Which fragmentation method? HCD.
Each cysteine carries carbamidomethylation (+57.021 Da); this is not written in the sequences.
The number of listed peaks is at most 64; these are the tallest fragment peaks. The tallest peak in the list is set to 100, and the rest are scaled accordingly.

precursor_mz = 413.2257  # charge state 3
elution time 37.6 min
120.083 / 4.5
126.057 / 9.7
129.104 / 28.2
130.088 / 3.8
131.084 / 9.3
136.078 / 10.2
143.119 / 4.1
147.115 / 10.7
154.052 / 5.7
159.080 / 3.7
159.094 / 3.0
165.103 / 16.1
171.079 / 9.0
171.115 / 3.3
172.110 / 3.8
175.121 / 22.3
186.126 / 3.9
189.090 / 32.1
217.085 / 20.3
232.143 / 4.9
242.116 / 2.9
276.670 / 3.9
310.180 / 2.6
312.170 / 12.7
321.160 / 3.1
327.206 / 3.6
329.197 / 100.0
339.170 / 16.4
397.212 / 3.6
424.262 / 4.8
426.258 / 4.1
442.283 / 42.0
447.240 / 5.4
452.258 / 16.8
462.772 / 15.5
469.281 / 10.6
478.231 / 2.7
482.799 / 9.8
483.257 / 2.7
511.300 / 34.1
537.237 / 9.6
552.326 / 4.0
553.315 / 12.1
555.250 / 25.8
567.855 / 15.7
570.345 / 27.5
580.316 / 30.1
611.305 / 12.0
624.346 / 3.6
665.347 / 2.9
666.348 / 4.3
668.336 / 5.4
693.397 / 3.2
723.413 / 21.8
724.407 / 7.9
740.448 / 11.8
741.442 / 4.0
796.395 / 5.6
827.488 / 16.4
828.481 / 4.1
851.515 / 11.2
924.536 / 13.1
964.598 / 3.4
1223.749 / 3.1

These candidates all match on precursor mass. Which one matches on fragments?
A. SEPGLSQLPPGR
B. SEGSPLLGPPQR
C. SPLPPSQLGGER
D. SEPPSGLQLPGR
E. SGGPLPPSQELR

Answer D: SEPPSGLQLPGR.

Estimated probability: 99%
Peak assignments: 329.20 [y3] | 442.28 [y4] | 511.30 [y10(2+)] | 189.09 [a2] | 580.32 [PPSGLQ internal] | 570.35 [y5] | 555.25 [b6] | 175.12 [y1] | 217.09 [b2] | 452.26 [PPSGL internal] | 339.17 [PPSG internal] | 827.49 [y8] | 165.10 [y3(2+)] | 462.77 [y9(2+)] | 924.54 [y9] | 312.17 [y3-17] | 553.32 [y5-17] | 740.45 [y7] | 537.24 [b6-18] | 796.40 [b8] | 668.34 [b7] | 232.14 [y2] | 143.12 [GL-28 internal] | 171.12 [GL internal] | 242.12 [PSG internal]